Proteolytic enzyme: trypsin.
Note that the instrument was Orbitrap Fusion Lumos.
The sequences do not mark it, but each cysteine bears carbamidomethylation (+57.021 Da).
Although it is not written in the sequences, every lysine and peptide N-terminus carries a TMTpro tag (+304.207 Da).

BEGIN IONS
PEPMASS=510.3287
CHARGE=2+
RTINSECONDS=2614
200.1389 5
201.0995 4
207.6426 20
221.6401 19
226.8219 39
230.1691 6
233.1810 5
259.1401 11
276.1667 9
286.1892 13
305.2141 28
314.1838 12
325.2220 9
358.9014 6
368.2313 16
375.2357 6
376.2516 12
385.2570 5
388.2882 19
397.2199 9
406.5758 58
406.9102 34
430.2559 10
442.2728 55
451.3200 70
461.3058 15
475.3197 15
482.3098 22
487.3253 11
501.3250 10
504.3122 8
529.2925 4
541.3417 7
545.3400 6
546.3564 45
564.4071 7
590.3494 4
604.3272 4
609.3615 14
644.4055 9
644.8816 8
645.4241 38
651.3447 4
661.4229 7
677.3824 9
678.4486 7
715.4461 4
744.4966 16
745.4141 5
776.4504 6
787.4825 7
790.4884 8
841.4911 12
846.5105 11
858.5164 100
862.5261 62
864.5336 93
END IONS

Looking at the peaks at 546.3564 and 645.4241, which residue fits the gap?
The separation is 99.0677, consistent with valine (V) at residue mass 99.0684.

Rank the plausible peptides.
AVAVVTR (prob. 0.95)

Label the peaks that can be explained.
y2-17 (259.1401); y2 (276.1667); cleaved tag (305.2141); y3 (375.2357); b1 (376.2516); b2 (475.3197); precursor-18(2+) (501.3250); y5 (545.3400); b3 (546.3564); y6 (644.4055); b4 (645.4241); b5 (744.4966)

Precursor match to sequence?
Taking 510.3303 as the calculated m/z, the error equals -3.1 ppm.

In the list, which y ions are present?
y2, y3, y5 and y6.

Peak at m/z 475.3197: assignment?
That peak, m/z 475.3197, is b2: the first 2 residues (AV), charge 1+.